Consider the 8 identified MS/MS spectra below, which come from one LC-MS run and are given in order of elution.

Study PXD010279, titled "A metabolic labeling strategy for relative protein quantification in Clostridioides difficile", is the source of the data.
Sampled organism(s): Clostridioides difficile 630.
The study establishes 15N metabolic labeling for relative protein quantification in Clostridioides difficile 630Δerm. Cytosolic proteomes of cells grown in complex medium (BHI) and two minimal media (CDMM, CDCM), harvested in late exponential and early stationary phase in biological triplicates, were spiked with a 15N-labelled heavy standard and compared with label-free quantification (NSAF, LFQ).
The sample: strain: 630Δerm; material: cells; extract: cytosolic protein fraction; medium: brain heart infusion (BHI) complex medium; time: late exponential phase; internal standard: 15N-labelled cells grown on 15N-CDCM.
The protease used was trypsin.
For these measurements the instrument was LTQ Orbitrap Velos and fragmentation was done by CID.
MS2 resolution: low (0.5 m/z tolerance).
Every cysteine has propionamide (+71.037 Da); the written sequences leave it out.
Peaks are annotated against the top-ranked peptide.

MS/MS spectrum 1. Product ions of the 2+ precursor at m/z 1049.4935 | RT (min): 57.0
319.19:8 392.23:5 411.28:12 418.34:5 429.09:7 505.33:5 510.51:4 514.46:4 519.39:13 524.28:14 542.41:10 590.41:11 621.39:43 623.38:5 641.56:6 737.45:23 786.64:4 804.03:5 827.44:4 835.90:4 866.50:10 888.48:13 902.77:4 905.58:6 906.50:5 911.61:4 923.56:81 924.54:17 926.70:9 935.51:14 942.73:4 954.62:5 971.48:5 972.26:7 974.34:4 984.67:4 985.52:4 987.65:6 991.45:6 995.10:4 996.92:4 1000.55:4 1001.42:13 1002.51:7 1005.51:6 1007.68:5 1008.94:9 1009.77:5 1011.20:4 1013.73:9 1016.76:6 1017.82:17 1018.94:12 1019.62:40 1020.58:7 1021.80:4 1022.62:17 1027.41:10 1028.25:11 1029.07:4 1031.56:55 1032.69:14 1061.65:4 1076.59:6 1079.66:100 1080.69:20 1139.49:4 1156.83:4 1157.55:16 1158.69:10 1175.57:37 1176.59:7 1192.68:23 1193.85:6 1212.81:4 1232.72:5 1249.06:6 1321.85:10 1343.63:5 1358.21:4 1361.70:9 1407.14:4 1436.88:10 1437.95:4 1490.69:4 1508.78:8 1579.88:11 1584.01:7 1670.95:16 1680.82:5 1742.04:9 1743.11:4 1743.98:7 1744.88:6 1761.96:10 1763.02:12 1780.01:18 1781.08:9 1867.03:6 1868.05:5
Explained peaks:
y3 319.19
b4-NH3 411.28
y4 418.34
y5 519.39
y6 590.41
y7 737.45
y8 866.50
b8-H2O 888.48
y9-H2O 905.58
y9 923.56
y9 isotope 924.54
y18-H2O++ 926.70
y18++ 935.51
a9 991.45
b9-H2O 1001.42
y10-NH3 1005.51
b9 1019.62
b9 isotope 1020.58
y10 1022.62
y11-H2O 1061.65
b10 1076.59
y11 1079.66
y11 isotope 1080.69
b11-H2O 1157.55
b11-H2O isotope 1158.69
b11 1175.57
b11 isotope 1176.59
y12 1192.68
y12 isotope 1193.85
b12 1232.72
y13 1321.85
b13-H2O 1343.63
b13 1361.70
y14 1436.88
y14 isotope 1437.95
b14-H2O 1490.69
b14 1508.78
b15 1579.88
y16 1670.95
b16 1680.82
y17 1742.04
y17 isotope 1743.11
b17-H2O 1761.96
b17 1780.01
b17 isotope 1781.08
b18 1867.03
b18 isotope 1868.05
ID: EVQASM[+15.9949]DEIGVGEFATVSGR
Chance of being right: 99%
Modifications: oxidation on M6
Monoisotopic mass: 2096.9684 Da
Precursor mass error: +1.9 ppm
Species: Clostridioides difficile
Order not shown by the fragments: E1-V2, S5-M6, G19-R20

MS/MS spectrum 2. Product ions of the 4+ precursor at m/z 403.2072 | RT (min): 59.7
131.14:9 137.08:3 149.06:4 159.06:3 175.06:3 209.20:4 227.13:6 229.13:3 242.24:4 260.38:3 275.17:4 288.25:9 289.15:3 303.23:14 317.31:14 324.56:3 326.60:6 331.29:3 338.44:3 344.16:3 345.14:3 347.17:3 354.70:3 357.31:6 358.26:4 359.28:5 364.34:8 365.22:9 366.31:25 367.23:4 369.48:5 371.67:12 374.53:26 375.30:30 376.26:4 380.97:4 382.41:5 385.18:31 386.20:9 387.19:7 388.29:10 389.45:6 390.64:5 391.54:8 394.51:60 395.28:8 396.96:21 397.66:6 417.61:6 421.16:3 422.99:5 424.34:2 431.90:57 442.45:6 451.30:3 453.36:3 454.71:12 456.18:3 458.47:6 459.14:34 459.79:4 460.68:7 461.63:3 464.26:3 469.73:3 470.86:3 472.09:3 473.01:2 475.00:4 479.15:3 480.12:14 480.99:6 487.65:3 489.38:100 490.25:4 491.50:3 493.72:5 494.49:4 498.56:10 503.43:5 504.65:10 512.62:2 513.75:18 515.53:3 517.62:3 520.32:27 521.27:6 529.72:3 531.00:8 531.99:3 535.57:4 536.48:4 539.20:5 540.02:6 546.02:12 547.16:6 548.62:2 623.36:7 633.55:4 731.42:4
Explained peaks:
y2 275.17
y7+++ 288.25
b5++ 317.31
y6++ 375.30
b3-H2O 388.29
y7++ 431.90
y8++ 489.38
b4 520.32
b4 isotope 521.27
y9++ 546.02
ID: KNYNLDITEEDKK
Chance of being right: 99%
Modifications: none
Monoisotopic mass: 1608.7995 Da
Precursor mass error: +0.1 ppm
Species: Clostridioides difficile
Order not shown by the fragments: K1-N4, T8-D11

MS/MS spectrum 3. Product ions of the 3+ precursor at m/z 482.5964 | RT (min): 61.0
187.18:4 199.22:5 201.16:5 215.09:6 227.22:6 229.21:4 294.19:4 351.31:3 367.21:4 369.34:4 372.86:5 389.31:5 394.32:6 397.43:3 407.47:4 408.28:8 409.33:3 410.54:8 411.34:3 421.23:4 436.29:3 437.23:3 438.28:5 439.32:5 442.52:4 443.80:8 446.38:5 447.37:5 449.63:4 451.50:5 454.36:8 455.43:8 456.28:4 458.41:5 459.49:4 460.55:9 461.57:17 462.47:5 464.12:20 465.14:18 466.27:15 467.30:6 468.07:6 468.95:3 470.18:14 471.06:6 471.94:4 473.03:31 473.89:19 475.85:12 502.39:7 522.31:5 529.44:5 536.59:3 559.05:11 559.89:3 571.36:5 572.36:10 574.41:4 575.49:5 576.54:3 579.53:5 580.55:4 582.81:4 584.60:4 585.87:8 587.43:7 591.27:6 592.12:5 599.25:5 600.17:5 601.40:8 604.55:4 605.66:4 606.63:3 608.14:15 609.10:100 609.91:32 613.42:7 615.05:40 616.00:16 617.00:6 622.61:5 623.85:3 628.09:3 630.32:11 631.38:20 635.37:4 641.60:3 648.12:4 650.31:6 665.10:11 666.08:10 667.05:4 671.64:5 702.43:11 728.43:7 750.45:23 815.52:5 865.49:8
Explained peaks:
y3 389.31
b8++ 473.03
y4 502.39
b10++ 585.87
y5 631.38
b6 702.43
ID: KLSEEDIEILEK
Chance of being right: 99%
Modifications: none
Monoisotopic mass: 1444.7661 Da
Precursor mass error: +0.9 ppm
Species: Clostridioides difficile
Order not shown by the fragments: K1-D6, E11-K12

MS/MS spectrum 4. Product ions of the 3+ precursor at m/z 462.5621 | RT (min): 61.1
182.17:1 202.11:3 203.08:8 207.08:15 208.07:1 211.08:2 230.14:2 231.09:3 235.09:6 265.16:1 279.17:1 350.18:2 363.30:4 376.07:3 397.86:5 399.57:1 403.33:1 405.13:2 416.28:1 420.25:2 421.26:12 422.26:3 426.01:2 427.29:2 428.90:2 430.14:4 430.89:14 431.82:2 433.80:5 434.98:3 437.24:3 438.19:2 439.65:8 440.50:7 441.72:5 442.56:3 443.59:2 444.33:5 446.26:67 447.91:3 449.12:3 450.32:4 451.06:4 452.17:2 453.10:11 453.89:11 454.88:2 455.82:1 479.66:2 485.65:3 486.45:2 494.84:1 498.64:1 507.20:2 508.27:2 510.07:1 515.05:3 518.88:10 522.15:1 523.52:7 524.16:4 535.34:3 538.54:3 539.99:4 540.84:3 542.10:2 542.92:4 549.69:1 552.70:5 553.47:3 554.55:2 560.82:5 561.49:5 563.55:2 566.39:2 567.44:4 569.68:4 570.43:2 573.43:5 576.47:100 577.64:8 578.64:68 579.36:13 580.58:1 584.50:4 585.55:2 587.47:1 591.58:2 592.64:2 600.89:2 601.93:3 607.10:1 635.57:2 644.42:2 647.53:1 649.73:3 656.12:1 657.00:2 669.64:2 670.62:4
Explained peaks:
a2 207.08
b2 235.09
b3 350.18
y8++ 518.88
y9++ 576.47
ID: SFDELFENTKR
Chance of being right: 90%
Modifications: none
Monoisotopic mass: 1384.6623 Da
Precursor mass error: +1.6 ppm
Species: Clostridioides difficile
Order not shown by the fragments: S1-F2, E4-R11

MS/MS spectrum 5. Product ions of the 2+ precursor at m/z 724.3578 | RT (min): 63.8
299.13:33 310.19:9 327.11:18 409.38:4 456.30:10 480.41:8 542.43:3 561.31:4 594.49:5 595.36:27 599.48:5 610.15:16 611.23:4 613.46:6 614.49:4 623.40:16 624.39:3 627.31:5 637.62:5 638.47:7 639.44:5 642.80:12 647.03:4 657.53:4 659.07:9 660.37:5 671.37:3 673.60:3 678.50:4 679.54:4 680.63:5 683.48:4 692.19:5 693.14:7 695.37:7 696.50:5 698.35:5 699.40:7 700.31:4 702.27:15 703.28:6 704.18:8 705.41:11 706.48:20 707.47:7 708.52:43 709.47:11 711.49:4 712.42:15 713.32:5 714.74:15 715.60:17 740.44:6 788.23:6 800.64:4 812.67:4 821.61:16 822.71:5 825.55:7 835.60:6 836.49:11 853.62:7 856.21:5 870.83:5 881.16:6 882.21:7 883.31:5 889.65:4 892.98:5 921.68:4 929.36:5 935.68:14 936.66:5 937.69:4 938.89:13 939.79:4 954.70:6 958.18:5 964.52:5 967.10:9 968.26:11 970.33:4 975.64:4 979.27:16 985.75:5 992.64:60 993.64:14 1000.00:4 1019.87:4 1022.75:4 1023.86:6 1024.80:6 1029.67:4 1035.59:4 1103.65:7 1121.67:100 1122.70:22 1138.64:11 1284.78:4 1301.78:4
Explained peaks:
a2 299.13
y2 310.19
b2 327.11
y3 409.38
b3 456.30
y4 480.41
y5 595.36
b5-NH3 610.15
b5-NH3 isotope 611.23
b5 627.31
y6 708.52
y6 isotope 709.47
a6 712.42
p-H2O++ 715.60
b6 740.44
y7 821.61
y7 isotope 822.71
a7 825.55
b7-NH3 836.49
b7 853.62
y8 935.68
y8 isotope 936.66
y9-NH3 975.64
y9 992.64
y9 isotope 993.64
y10-H2O 1103.65
y10 1121.67
y10 isotope 1122.70
b10 1138.64
b11 1301.78
ID: YYEGNLLDAVYK
Chance of being right: 99%
Modifications: none
Monoisotopic mass: 1446.7031 Da
Precursor mass error: -1.4 ppm
Species: Clostridioides difficile
Order not shown by the fragments: none

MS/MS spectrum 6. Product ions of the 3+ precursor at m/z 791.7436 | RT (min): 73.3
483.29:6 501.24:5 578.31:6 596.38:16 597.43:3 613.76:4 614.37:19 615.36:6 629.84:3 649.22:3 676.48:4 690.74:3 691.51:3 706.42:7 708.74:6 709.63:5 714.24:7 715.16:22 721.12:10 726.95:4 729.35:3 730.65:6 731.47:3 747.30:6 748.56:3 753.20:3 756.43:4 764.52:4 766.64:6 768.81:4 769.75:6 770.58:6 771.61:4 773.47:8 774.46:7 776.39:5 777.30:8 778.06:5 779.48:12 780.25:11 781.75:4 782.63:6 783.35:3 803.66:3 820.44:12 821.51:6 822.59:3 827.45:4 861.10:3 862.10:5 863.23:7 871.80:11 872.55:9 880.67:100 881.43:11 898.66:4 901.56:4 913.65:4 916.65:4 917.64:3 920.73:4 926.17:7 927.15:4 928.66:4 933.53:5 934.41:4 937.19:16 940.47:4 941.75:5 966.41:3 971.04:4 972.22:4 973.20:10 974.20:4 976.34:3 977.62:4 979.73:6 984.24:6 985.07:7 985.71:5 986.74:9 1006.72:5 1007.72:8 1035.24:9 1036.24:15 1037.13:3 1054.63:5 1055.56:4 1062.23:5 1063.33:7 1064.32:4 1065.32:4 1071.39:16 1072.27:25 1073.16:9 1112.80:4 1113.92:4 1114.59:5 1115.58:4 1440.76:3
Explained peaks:
b6 501.24
y5 578.31
b7-H2O 596.38
b7-H2O isotope 597.43
b7 614.37
b7 isotope 615.36
y7 706.42
b15++ 721.12
y8 820.44
y8 isotope 821.51
y17++ 880.67
y9 933.53
y9 isotope 934.41
y18++ 937.19
y19++ 986.74
y20++ 1036.24
b15 1440.76
ID: SGGTVVIPMASDPDIINGAFANVK
Chance of being right: 99%
Modifications: none
Monoisotopic mass: 2372.2046 Da
Precursor mass error: +1.8 ppm
Species: Clostridioides difficile
Order not shown by the fragments: S1-T4, P8-I15, G18-A19, F20-K24

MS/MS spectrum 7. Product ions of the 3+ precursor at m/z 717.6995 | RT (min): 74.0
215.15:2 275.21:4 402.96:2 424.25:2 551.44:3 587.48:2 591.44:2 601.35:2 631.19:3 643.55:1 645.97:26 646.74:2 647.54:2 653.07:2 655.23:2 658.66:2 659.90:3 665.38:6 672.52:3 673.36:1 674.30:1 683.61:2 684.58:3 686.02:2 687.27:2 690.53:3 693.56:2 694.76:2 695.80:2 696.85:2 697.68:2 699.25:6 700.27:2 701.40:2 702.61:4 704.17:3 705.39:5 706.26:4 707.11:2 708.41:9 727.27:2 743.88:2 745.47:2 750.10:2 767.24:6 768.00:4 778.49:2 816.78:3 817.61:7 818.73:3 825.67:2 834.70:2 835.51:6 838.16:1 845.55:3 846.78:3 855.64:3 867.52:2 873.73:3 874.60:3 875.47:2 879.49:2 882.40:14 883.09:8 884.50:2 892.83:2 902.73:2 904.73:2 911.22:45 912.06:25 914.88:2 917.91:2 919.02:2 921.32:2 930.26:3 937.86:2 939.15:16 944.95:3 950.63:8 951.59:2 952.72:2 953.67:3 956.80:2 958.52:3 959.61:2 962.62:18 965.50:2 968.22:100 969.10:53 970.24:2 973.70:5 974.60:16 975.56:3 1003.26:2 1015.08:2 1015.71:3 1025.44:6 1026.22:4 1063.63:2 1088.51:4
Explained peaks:
y3 275.21
y5 551.44
b11++ 601.35
y6 665.38
b14++ 743.88
y7 778.49
y8 835.51
y16++ 855.64
b8 874.60
b8 isotope 875.47
b16++ 882.40
b17++ 939.15
y9 950.63
y9 isotope 951.59
y18++ 962.62
b18++ 974.60
b10 1088.51
ID: NITISSEEVDLDGLNYLAGK
Chance of being right: 99%
Modifications: none
Monoisotopic mass: 2150.0743 Da
Precursor mass error: +1.1 ppm
Species: Clostridioides difficile
Order not shown by the fragments: N1-I2, T3-I4, S5-E8, V9-D10, G19-K20

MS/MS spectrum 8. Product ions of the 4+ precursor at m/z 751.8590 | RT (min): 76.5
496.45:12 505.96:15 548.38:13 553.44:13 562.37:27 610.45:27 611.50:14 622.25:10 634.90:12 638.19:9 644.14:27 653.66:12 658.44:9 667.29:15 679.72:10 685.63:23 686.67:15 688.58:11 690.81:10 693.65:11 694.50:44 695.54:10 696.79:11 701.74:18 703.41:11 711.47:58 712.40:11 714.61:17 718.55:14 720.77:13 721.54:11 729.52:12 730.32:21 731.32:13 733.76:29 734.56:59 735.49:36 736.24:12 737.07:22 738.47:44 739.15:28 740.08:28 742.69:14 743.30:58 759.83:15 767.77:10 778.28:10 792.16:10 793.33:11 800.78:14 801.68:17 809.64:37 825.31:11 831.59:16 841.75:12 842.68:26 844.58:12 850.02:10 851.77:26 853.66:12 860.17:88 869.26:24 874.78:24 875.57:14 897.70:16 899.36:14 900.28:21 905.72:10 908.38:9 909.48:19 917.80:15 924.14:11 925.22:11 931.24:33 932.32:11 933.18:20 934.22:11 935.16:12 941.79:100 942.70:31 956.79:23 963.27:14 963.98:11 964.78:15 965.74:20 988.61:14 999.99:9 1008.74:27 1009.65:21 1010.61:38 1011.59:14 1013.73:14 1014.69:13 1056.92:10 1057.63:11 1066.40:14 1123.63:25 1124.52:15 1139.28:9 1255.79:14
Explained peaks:
y4 496.45
b9++ 505.96
y5 610.45
b12++ 694.50
y6 711.47
y6 isotope 712.40
y14++ 809.64
b15++ 844.58
y15++ 860.17
y16++ 941.79
b17++ 965.74
y8 988.61
b9 1010.61
b9 isotope 1011.59
b10 1123.63
b10 isotope 1124.52
ID: DIHDLSVDDLYTVNSEISNYTNIQHV
Chance of being right: 99%
Modifications: none
Monoisotopic mass: 3003.4098 Da
Precursor mass error: -1.0 ppm
Species: Clostridioides difficile
Order not shown by the fragments: D1-D9, V13-S15, E16-I17, N19-Y20, I23-V26